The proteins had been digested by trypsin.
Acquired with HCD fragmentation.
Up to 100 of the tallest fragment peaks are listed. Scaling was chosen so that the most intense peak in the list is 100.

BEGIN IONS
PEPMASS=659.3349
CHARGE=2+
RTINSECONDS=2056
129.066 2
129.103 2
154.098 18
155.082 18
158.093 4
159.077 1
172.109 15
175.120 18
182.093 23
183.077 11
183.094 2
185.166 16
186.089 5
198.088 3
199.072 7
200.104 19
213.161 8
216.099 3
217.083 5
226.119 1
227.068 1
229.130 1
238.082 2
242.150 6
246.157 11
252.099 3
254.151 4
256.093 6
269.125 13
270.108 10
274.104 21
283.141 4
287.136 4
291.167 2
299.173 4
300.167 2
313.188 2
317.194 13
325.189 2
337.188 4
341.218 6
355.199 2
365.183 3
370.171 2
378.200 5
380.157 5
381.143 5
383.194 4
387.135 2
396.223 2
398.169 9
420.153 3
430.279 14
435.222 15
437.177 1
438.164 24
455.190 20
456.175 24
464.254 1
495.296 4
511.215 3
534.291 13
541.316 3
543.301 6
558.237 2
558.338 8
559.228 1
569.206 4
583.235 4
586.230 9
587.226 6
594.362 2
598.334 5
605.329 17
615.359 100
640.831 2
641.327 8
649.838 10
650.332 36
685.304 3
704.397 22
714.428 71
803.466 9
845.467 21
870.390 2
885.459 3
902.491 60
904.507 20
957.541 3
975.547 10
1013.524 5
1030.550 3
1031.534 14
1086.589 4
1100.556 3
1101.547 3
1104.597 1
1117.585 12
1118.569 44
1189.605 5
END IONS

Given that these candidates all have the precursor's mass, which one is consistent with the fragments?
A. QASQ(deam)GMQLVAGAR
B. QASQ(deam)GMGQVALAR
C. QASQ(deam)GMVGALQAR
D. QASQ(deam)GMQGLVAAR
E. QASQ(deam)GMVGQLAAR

E (QASQ(deam)GMVGQLAAR).

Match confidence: 99%
Marked peaks: 175.120 is y1, 246.157 is y2, 317.194 is y3, 430.279 is y4, 558.338 is y5, 615.359 is y6, 714.428 is y7, 845.467 is y8, 902.491 is y9, 1031.534 is y10, 1118.569 is y11, 1189.605 is y12, 200.104 is b2, 287.136 is b3, 158.093 is y1-17, 229.130 is y2-17, 300.167 is y3-17, 541.316 is y5-17, 598.334 is y6-17, 885.459 is y9-17, 1100.556 is y11-18, 1101.547 is y11-17, 182.093 is b2-18, 183.077 is b2-17, 269.125 is b3-18, 270.108 is b3-17, 398.169 is b4-18, 455.190 is b5-18, 456.175 is b5-17, 586.230 is b6-18, 685.304 is b7-18, 172.109 is a2, 650.332 is precursor-18^2+, 159.077 is internal-AS, 186.089 is internal-GQ, 199.072 is internal-SQ(deam)-18, 217.083 is internal-SQ(deam), 242.150 is internal-QL, 256.093 is internal-SQ(deam)G-18, 274.104 is internal-SQ(deam)G, 299.173 is internal-GQL, 313.188 is internal-QLA